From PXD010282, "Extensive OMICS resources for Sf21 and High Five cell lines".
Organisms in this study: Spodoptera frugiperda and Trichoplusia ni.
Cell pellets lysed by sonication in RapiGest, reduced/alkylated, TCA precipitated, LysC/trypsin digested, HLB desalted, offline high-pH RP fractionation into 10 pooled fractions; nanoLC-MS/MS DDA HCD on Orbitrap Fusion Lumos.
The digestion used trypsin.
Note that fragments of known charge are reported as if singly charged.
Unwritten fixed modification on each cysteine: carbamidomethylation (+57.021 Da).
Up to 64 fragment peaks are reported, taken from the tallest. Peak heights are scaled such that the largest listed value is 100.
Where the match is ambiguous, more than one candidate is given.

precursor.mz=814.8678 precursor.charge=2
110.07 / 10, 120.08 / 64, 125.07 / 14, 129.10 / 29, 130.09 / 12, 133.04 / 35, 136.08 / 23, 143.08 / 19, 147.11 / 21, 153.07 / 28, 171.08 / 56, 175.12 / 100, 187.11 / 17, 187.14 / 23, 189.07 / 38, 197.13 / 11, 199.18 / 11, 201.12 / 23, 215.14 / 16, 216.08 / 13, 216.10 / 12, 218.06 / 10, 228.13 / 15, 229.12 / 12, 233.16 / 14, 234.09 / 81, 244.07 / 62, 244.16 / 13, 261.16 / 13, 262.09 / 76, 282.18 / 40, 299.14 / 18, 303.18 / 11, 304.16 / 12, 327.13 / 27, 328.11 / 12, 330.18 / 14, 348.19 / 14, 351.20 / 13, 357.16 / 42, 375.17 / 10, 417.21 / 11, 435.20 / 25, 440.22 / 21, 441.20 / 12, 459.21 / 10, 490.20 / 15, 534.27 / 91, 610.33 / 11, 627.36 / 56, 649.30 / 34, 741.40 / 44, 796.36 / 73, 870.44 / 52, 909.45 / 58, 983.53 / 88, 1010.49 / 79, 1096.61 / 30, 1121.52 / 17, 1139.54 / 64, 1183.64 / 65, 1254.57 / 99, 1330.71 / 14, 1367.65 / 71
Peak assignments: y1 +R 175.12, y2 +E 304.16, y3 +M 435.20, y4 +V 534.27, y5 +D 649.30, y6 +F 796.36, y7 +L 909.45, y8 +T 1010.49, y9 +E 1139.54, y10 +D 1254.57, y11 +L 1367.65, b2 +CT 262.09, b3 +L 375.17, b4 +D 490.20, y9-H2O 1121.52, b2-H2O 244.07, b3-H2O 357.16, a1 133.04, a2 234.09, int(TL-CO) 187.14, int(TL-H2O) 197.13, int(LD-CO) 201.12, int(TL) 215.14, int(LD) 229.12, int(LF-CO) 233.16, int(LF) 261.16, int(TLDE) 459.21, immonium F 120.08
Suggested sequence: CTLDETLFDVMER
Reliability: 0.99
Lower-ranked matches: -
Molecular formula: C68H109N17O25S2
Precursor error: -0.7 ppm
Share of listed intensity explained: 58%
Residues the ladder does not order: C1-T2